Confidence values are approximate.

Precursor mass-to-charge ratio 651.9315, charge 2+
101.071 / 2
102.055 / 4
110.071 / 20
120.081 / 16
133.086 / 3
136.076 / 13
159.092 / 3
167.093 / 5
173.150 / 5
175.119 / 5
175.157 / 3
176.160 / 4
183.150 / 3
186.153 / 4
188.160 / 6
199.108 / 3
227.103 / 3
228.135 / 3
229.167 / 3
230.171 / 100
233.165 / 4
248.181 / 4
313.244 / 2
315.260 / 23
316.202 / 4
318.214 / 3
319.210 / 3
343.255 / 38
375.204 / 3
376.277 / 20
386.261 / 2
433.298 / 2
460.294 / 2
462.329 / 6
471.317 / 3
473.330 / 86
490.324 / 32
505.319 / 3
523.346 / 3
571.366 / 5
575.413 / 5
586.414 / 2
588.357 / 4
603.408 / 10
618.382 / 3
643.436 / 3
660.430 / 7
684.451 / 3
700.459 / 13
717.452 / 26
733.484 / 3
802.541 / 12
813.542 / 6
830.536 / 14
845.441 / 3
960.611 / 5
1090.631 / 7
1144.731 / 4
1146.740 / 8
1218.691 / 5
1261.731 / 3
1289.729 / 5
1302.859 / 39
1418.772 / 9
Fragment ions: 376.277 = y1+; 473.330 = y2+; 586.414 = y3+; 643.436 = y4+; 700.459 = y5+; 813.542 = y6+; 960.611 = y7+; 343.255 = b1+; 490.324 = b2+; 603.408 = b3+; 660.430 = b4+; 717.452 = b5+; 830.536 = b6+; 315.260 = a1+; 462.329 = a2+; 575.413 = a3+; 802.541 = a6+; 1302.859 = precursor+; 228.135 = int(IGG); 375.204 = int(FIGG); 120.081 = imm(F); 230.171 = tag ion
Assignment: (tmt)-LFIGGIPK(tmt)
P(correct): 99%
Modifications: a TMT 6/10/11-plex tag on the N-terminus and a TMT 6/10/11-plex tag on K8; Formula: C58[13C]8H109N11[15N]2O13; Monoisotopic mass: 1301.8477 Da; Precursor mass error: +0.6 ppm; Cleavages seen: 7 of 7; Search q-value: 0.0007; From protein: RNA-binding protein 47 (RBM47, A0AV96); Residues: 153-160; Neutral mass: 1301.848 Da; Residues whose order the peaks leave open: none

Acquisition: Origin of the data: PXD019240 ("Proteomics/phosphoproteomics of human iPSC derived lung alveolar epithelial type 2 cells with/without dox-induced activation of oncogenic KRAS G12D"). Taxonomy: Homo sapiens. Sample conditions: strain: iPSC line with NKX2-1 GFP and SFTPC tdTomato reporters; material: iPSC-derived alveolar epithelial type 2 cells; genotype: doxycycline-inducible KRAS G12D in AAVS1; extract: whole proteome; tmt mix: doxycycline vs vehicle. For digestion, trypsin was used. Data acquired on Q Exactive HF-X. Fragments with a clear isotope pattern were recalculated as singly charged ions.